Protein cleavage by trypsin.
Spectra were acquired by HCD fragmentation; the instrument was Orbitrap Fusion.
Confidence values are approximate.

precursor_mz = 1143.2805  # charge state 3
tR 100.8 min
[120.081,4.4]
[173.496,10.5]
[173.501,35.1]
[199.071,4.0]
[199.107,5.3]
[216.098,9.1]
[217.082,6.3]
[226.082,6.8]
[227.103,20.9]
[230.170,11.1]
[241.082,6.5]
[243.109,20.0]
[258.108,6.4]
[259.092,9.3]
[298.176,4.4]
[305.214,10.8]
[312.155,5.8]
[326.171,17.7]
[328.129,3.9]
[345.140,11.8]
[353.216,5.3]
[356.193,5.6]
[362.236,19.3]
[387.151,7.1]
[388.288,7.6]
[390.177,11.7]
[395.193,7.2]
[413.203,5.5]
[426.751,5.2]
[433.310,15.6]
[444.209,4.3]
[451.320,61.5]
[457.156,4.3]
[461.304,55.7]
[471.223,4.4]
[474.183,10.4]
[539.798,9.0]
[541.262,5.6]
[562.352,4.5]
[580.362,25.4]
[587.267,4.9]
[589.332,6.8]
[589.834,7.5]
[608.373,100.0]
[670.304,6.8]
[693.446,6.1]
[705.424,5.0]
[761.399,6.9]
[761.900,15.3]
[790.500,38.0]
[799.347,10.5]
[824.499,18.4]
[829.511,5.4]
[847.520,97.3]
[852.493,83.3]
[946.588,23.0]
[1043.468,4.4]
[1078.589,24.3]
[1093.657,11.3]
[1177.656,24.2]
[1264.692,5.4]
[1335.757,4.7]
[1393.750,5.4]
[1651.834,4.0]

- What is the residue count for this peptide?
  Residues: 25.

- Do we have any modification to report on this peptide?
  Yes, it bears a TMTpro tag on the N-terminus and a TMTpro tag on K25.

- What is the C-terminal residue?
  Lysine (K).

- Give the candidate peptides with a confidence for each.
    [+304.2071]-GVFPFPEVSQEELSEINQFVGPLEK[+304.2071]: very high, 99%

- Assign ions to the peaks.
  608.373 is b(3), 847.520 is y(5), 852.493 is b(5), 451.320 is y(1), 461.304 is b(2), 790.500 is y(4), 580.362 is y(2), 1078.589 is b(7), 1177.656 is b(8), 946.588 is y(6), 227.103 is internal-PE, 243.109 is internal-NQ, 362.236 is b(1), 824.499 is a(5), 326.171 is internal-PEV, 433.310 is a(2), 345.140 is internal-SQE, 390.177 is internal-NQF, 1093.657 is y(7), 305.214 is whole tag, 474.183 is internal-SQEE, 259.092 is internal-EE, 216.098 is internal-SQ, 387.151 is internal-QEE, 670.304 is internal-PEVSQE, 241.082 is internal-EE-H2O, 258.108 is internal-QE, 217.082 is internal-SE, 693.446 is y(3), 356.193 is internal-INQ, 541.262 is internal-PEVSQ, 413.203 is internal-PEVS, 1264.692 is b(9), 829.511 is y(5)-H2O, 199.107 is internal-PE-CO, 705.424 is b(4), 1335.757 is y(9), 562.352 is y(2)-H2O, 471.223 is internal-PFPE, 120.081 is Imm-F, 444.209 is internal-EVSQ, 199.071 is internal-SE-H2O

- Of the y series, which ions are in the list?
  y1, y2, y3, y4, y5, y6, y7 and y9.